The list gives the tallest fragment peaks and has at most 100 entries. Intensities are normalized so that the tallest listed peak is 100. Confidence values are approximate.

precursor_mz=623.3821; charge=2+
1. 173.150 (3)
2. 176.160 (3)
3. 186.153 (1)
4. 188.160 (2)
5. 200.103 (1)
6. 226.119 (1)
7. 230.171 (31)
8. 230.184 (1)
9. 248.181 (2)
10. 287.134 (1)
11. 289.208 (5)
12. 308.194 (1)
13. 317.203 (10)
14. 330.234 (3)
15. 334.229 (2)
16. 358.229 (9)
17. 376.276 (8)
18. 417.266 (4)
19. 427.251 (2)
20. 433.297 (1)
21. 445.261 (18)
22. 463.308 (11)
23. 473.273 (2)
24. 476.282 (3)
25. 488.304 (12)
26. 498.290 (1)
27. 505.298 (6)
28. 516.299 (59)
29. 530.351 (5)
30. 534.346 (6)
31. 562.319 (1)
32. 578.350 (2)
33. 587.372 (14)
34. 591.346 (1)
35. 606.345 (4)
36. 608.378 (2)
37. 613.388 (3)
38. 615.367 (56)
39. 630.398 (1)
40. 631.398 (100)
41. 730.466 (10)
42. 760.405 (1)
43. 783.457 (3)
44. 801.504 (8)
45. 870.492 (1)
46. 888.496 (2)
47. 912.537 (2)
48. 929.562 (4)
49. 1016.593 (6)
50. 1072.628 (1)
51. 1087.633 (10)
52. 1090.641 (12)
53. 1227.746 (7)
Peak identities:
ion	m/z
y1+ +K[+229.1629]	376.276
y2+ +S	463.308
y3+ +A	534.346
y4+ +P	631.398
y5+ +V	730.466
y6+ +A	801.504
y7+ +Q	929.562
b1+ +[+229.1629]-S	317.203
b2+ +Q	445.261
b3+ +A	516.299
b4+ +V	615.367
b6+ +PA	783.457
b7+ +S	870.492
y4-H2O+	613.388
y7-NH3+	912.537
b2-H2O+	427.251
b3-H2O+	498.290
a1+	289.208
a2+	417.266
a3+	488.304
a4+	587.372
QA internal	200.103
tag ion	230.171
Hits:
- [+229.1629]-SQAVPASK[+229.1629] [high, 99%]
Modifications: a TMT 6/10/11-plex tag on the N-terminus and a TMT 6/10/11-plex tag on K8 | Precursor mass error: +0.2 ppm | Matched intensity: 79% | Bonds covered: 7 of 7 | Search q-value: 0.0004 | Taxon: Canis lupus | Order not fixed by the main ion series: none

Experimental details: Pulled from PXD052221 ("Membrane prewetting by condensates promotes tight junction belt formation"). Source species: Canis lupus familiaris. Conditions of this sample: strain: MDCK-II. The proteins were cleaved with trypsin. Run on Orbitrap Fusion Lumos.